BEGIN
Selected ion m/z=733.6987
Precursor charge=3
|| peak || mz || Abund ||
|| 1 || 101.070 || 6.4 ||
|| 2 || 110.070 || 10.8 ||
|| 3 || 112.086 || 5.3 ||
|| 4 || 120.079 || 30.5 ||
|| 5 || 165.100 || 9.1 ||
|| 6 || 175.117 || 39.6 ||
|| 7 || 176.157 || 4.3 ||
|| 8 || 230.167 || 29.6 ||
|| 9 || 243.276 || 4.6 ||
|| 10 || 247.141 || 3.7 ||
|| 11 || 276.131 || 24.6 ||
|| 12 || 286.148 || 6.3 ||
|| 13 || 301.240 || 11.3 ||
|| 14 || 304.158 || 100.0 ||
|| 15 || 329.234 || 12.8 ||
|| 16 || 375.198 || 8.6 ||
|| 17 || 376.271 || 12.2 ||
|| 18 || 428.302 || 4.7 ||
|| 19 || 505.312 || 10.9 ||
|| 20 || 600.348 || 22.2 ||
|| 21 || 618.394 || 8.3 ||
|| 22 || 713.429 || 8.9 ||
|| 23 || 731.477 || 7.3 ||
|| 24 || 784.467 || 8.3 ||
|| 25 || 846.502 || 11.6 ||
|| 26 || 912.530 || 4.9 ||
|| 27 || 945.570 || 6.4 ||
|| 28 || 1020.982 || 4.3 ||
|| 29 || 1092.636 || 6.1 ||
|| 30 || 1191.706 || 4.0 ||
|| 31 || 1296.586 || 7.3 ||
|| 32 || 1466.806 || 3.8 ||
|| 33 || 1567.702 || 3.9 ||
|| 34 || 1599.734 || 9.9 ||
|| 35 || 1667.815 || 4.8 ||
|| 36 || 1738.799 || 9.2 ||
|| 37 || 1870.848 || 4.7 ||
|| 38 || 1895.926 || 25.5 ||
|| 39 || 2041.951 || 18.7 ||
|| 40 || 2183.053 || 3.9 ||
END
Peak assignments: 175.12 is y1 +R; 304.16 is y2 +E; 1599.73 is y13; 1870.85 is y16 +VGD; 329.23 is b1 +(+229.16)-V; 428.30 is b2 +V; 600.35 is b4 +GD; 713.43 is b5 +L; 784.47 is b6 +A; 912.53 is b7 +Q; 1895.93 is b15; 286.15 is y2-H2O; 301.24 is a1; 276.13 is QF internal; 101.07 is Imm-Q; 112.09 is Imm-R-NH3; 120.08 is Imm-F; 230.17 is tag ion
Peptide: (+229.16)-VVGDLAQFMVQNNLDER plus a sodium ion in place of a proton (+21.982 Da), site not determined (confidence 90%)
Organism: Nematostella vectensis; Neutral mass: 2198.074 Da

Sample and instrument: Source organism: Nematostella vectensis. Experimental condition: material: decellularized mesoglea (extracellular matrix). Protein digestion was performed with trypsin. Data acquired on Q Exactive.